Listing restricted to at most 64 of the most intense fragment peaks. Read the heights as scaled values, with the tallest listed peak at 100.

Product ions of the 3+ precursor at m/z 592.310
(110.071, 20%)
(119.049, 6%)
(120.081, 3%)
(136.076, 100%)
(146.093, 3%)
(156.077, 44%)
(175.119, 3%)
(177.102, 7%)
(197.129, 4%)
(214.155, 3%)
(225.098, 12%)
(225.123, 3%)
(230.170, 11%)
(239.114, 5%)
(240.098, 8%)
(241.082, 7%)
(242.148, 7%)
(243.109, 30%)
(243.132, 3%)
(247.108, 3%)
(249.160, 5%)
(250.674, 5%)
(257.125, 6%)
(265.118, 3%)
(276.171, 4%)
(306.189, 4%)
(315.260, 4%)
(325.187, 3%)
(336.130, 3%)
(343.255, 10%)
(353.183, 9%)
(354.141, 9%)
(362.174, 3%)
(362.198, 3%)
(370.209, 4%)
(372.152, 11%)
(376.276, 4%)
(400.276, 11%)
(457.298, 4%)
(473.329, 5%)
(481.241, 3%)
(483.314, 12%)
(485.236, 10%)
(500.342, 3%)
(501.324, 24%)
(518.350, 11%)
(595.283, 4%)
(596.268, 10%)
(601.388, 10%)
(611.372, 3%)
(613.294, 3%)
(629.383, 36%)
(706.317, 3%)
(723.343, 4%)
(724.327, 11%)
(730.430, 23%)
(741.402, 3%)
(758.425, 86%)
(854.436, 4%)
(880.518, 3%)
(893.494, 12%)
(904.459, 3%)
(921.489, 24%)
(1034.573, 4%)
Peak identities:
y1 +H: 156.077
y2 +S: 243.109
y3 +E: 372.152
y4 +L: 485.236
y5 +Q: 613.294
y7 +LQ: 854.436
b1 +(tmt)-L: 343.255
b2 +G: 400.276
b3 +T: 501.324
b4 +Q: 629.383
b5 +E: 758.425
b6 +Y: 921.489
b7 +L: 1034.573
y2-18: 225.098
y3-18: 354.141
y5-18: 595.283
y5-17: 596.268
y6-18: 723.343
y6-17: 724.327
y6-18^2+: 362.174
b3-18: 483.314
b4-18: 611.372
b5-17: 741.402
b6-17: 904.459
a1: 315.260
a3: 473.329
a4: 601.388
a5: 730.430
a6: 893.494
internal LQ-28: 214.155
internal LE-18: 225.123
internal LQ: 242.148
internal LE: 243.132
internal QQ: 257.125
internal LQQ: 370.209
Imm-H: 110.071
Imm-Y: 136.076
cleaved tag: 230.170
Proposed peptide: (tmt)-LGTQEYLQQLESH (confident)
Modified residues: a TMT 6/10/11-plex tag on the N-terminus
Elemental formula: C75[13C]4H124N19[15N]O26
Matched intensity: 83%
From protein: Enhancer of mRNA-decapping protein 4 (EDC4, Q6P2E9)
Location: 1143-1155
Species: Homo sapiens
Precursor neutral mass: 1773.908 Da

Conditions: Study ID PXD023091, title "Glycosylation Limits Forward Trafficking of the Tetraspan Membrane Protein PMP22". Origin (species): Homo sapiens. The sample: strain: HEK293; material: cell lysate; treatment: anti-myc co-immunoprecipitation (PMP22 bait); extract: anti-myc immunoprecipitate; method: TMT 6-plex, MudPIT LC-MS/MS. Digested with trypsin. How were the ions fragmented? By HCD.